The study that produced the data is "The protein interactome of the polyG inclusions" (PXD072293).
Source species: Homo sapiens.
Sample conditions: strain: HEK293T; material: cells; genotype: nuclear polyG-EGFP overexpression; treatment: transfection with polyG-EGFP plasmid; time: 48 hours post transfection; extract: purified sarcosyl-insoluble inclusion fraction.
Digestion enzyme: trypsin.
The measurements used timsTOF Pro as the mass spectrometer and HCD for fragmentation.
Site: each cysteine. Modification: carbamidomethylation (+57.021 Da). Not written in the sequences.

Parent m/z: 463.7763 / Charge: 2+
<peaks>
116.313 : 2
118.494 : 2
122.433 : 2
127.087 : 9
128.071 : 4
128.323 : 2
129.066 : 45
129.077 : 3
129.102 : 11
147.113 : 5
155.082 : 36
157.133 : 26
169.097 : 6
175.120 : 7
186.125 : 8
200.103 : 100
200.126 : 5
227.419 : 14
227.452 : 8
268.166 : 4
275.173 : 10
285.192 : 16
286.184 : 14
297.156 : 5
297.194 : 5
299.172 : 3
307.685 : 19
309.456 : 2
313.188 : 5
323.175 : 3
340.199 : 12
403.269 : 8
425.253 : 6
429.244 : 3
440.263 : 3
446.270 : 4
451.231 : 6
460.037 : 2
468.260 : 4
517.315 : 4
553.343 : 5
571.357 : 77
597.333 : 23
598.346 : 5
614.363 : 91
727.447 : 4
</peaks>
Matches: {"GAAIPAK(+43.01)GAK": "probable"}
PTMs: carbamylation on K7
Molecular formula: C40H71N13O12
Theoretical neutral mass: 925.5345 Da
Precursor mass error: +3.8 ppm
Intensity explained: 57%
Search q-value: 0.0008
Protein: Nucleolin (NCL, P19338)
Protein's organism: Homo sapiens
Observed mass: 925.538 Da
Residues whose order the peaks leave open: G1-A2, G8-A9
Peak labels:
<peaks>
116.313 : 2 [unassigned]
118.494 : 2 [unassigned]
122.433 : 2 [unassigned]
127.087 : 9 [unassigned]
128.071 : 4 [unassigned]
128.323 : 2 [unassigned]
129.066 : 45 [b2]
129.077 : 3 [unassigned]
129.102 : 11 [y1-H2O]
147.113 : 5 [y1]
155.082 : 36 [unassigned]
157.133 : 26 [unassigned]
169.097 : 6 [PA internal]
175.120 : 7 [unassigned]
186.125 : 8 [unassigned]
200.103 : 100 [b3]
200.126 : 5 [unassigned]
227.419 : 14 [unassigned]
227.452 : 8 [unassigned]
268.166 : 4 [unassigned]
275.173 : 10 [y3]
285.192 : 16 [a4]
286.184 : 14 [unassigned]
297.156 : 5 [unassigned]
297.194 : 5 [unassigned]
299.172 : 3 [y6-NH3++]
307.685 : 19 [y6++]
309.456 : 2 [unassigned]
313.188 : 5 [b4]
323.175 : 3 [unassigned]
340.199 : 12 [PAK(+43.01) internal]
403.269 : 8 [unassigned]
425.253 : 6 [unassigned]
429.244 : 3 [y4-NH3]
440.263 : 3 [unassigned]
446.270 : 4 [y4]
451.231 : 6 [unassigned]
460.037 : 2 [unassigned]
468.260 : 4 [PAK(+43.01)GA internal]
517.315 : 4 [y5]
553.343 : 5 [unassigned]
571.357 : 77 [unassigned]
597.333 : 23 [y6-NH3]
598.346 : 5 [unassigned]
614.363 : 91 [y6]
727.447 : 4 [y7]
</peaks>